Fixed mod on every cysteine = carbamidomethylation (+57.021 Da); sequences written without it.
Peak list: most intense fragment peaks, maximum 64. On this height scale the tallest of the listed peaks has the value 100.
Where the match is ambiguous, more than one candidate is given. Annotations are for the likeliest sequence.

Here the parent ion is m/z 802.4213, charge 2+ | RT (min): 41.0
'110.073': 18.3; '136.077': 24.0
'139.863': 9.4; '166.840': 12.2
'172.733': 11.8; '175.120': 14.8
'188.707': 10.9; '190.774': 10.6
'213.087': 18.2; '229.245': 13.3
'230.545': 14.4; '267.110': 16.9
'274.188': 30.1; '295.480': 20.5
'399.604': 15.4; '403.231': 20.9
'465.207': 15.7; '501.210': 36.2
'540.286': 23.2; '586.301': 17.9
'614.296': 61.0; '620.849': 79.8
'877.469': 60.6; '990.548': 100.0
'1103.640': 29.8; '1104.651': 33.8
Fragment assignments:
110.073,immonium H
136.077,immonium Y
175.120,y1
267.110,int(EH)
274.188,y2
403.231,y3
501.210,b4
540.286,y4
586.301,a5
614.296,b5
620.849,y10²⁺
877.469,y7
990.548,y8
1103.640,y9
1104.651,y9+i
First choice: AYEHILSHLHEVR
Confidence in the match: high
Chemical formula: C72H110N22O20; Calculated monoisotopic mass: 1602.8267 Da; Mass error: +0.9 ppm; Matched intensity: 79%; Species: Homo sapiens; Observed mass: 1602.828 Da; Stretches of unproven order: A1-E3, S7-L9

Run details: Source organism: Homo sapiens. The peptide ions were fragmented by HCD.